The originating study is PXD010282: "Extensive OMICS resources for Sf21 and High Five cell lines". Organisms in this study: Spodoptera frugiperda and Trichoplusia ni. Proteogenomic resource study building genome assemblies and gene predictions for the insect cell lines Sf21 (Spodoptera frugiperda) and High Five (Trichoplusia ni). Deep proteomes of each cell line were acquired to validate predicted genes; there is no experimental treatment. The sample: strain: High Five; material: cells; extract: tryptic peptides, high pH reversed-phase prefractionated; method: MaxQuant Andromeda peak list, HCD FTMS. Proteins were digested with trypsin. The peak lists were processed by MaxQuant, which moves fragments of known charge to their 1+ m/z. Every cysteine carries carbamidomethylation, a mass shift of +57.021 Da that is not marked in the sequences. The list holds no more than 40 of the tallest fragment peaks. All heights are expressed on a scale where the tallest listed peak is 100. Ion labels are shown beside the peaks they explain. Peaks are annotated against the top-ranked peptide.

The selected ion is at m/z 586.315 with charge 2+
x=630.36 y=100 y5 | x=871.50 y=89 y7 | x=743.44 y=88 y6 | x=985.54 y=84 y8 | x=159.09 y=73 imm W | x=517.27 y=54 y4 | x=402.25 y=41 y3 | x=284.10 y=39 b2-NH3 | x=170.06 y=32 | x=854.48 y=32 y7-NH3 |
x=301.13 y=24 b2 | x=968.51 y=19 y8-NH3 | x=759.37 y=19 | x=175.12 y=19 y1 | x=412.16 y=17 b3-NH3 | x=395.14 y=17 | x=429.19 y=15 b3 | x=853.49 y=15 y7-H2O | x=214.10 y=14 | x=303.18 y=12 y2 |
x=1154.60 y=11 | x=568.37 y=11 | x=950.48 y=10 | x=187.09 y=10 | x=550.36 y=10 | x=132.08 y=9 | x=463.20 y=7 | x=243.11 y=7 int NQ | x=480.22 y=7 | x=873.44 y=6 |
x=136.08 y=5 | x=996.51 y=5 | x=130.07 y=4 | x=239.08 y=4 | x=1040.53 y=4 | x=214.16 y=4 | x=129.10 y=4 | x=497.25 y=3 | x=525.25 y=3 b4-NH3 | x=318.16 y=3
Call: WNQLLDVQR
How sure: confident, 99%
Mods: none; Molecular formula: C52H82N16O15; Share of listed intensity explained: 79%; Backbone bonds with an ion: 8 of 8; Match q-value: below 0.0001; Measured neutral mass: 1170.615 Da; Order not fixed by the main ion series: none